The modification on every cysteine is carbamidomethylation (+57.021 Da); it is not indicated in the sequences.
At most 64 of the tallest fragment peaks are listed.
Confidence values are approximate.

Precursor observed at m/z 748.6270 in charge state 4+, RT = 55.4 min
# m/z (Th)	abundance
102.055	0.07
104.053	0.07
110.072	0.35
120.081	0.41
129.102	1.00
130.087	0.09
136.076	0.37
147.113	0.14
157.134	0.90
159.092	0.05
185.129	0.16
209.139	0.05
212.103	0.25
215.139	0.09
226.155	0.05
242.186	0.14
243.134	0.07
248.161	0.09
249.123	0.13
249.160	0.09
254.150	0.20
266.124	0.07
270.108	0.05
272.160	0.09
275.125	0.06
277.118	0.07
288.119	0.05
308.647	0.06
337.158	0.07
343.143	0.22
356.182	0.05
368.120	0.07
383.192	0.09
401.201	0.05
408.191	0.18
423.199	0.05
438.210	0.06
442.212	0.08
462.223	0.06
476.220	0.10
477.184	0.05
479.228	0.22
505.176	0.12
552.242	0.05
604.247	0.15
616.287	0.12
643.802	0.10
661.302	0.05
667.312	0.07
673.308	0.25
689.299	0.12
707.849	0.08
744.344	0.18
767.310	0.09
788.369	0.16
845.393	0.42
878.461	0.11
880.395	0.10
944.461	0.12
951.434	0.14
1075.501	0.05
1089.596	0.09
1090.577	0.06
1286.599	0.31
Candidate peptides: {"ALN(+0.98)DHHVYLEGTLLKPNMVTAGHACTK": "fairly confident"}
Calculated monoisotopic mass: 2990.4742 Da
Precursor error: +1.6 ppm
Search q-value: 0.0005
From protein: Fructose-bisphosphate aldolase B (Aldob, Q91Y97)
Species: Mus musculus
Neutral mass: 2990.479 Da
Residues the ladder does not order: A1-L2, N3-H5, L9-L14, P16-N17
Peak annotations: 129.102 = y1-H2O; 157.134 = a2; 845.393 = y8; 136.076 = Y immonium; 110.072 = H immonium; 1286.599 = y12; 212.103 = internal PN; 673.308 = y6; 479.228 = y4; 343.143 = internal PNM; 408.191 = y3; 744.344 = y7; 788.369 = b7; 185.129 = b2; 147.113 = y1; 242.186 = internal LK; 951.434 = b8; 505.176 = internal N(+0.98)DHH; 944.461 = y9; 689.299 = b6; 616.287 = y5; 643.802 = y12 2+; 476.220 = b8 2+; 215.139 = internal TL; 130.087 = y1-NH3; 248.161 = y2; 272.160 = a3; 707.849 = y13 2+; 442.212 = internal PNMV; 243.134 = internal LE; 368.120 = internal N(+0.98)DH; 337.158 = y6 2+; 667.312 = b12-H2O 2+; 102.055 = E immonium; 104.053 = M immonium; 266.124 = internal AGH; 275.125 = internal HH; 308.647 = y5 2+; 1075.501 = y10; 401.201 = internal LEGT; 552.242 = b5; 661.302 = a6; 288.119 = internal EGT; 423.199 = y8 2+; 270.108 = internal EGT-H2O; 226.155 = internal KP

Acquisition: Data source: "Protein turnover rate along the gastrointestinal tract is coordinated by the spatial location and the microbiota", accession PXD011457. The biological source of the sample is Mus musculus. Recorded for this sample: fraction: SAX fraction pH 3. The sample was digested using trypsin. These are HCD spectra.